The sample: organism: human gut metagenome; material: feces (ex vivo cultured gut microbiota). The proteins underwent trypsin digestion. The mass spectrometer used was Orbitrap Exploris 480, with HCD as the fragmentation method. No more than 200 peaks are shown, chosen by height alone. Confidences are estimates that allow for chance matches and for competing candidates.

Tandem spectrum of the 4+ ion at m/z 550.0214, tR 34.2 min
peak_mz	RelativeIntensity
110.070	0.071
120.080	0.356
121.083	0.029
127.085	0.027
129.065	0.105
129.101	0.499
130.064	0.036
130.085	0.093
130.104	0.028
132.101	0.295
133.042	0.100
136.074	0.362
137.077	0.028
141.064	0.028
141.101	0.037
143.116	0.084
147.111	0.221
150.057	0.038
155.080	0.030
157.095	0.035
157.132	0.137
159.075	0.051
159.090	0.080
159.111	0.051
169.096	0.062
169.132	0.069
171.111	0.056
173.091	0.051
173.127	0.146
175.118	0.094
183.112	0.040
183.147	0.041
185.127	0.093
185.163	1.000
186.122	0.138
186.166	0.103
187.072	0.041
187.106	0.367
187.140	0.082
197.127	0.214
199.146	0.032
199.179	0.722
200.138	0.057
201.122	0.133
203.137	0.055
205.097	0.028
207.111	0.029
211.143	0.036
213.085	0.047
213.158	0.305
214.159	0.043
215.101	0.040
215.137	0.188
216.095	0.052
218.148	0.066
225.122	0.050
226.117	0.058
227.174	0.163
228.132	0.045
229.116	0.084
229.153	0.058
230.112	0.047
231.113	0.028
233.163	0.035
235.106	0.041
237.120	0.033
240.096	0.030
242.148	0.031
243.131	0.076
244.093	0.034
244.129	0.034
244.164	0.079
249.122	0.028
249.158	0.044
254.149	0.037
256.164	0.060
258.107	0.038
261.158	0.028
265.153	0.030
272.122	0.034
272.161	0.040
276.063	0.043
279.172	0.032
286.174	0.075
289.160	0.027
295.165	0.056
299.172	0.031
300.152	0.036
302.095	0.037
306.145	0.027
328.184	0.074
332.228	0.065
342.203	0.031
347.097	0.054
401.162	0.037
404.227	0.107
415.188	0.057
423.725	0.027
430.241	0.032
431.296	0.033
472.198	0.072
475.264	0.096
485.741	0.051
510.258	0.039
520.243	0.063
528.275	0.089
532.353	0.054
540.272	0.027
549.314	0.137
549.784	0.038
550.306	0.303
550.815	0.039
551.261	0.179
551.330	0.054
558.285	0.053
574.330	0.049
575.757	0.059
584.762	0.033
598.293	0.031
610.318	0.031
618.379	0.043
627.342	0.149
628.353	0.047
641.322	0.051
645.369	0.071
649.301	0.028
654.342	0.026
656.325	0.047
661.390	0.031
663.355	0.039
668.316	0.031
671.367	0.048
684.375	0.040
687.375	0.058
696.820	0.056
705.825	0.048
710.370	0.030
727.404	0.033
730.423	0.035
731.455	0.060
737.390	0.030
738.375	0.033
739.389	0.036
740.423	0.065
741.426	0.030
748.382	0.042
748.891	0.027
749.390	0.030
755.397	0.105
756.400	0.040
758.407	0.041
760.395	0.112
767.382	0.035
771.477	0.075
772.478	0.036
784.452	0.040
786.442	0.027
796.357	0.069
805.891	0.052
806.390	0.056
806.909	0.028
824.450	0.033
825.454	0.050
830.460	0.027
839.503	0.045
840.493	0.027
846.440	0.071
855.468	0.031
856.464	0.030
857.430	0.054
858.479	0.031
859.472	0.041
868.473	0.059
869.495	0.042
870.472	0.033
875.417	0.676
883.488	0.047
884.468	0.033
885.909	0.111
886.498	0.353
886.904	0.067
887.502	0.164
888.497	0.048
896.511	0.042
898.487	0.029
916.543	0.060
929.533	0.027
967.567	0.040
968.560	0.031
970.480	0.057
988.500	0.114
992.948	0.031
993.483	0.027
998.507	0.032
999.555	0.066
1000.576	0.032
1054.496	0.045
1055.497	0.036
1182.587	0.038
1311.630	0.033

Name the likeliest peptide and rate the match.
VLDVC[Carbamidomethyl]DALEKDDYETVGKK
Probability correct: 0.99

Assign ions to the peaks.
185.163 = a2 | 129.101 = y1-18 | 136.074 = Y immonium | 213.158 = b2 | 147.111 = y1 | 885.909 = y15^2 | 186.166 = a2 13C | 133.042 = C(cam) immonium | 130.085 = y1-17 | 328.184 = b3 | 332.228 = y3 | 806.390 = y14^2 13C | 347.097 = internal-C[Carbamidomethyl]DA | 805.891 = y14^2 | 656.325 = y11^2 | 1054.496 = y9 | 214.159 = b2 13C | 748.382 = y13^2 | 1182.587 = y10 | 1055.497 = y9 13C | 300.152 = internal-DAL | 824.450 = y7 | 431.296 = y4 | 1311.630 = y11 | 661.390 = y6 | 992.948 = y17^2 | 130.104 = y1-18 13C | 137.077 = Y immonium 13C

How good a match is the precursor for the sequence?
Against the calculated m/z of 550.0228, the error is -2.5 ppm.

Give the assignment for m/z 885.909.
The peak at m/z 885.909 is y15^2: the last 15 residues (CDALEKDDYETVGKK), charge 2+.

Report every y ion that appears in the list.
y1, y3, y4, y6, y7, y9, y10, y11, y13, y14, y15 and y17.

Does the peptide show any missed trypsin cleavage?
2 missed, following K10 and K18.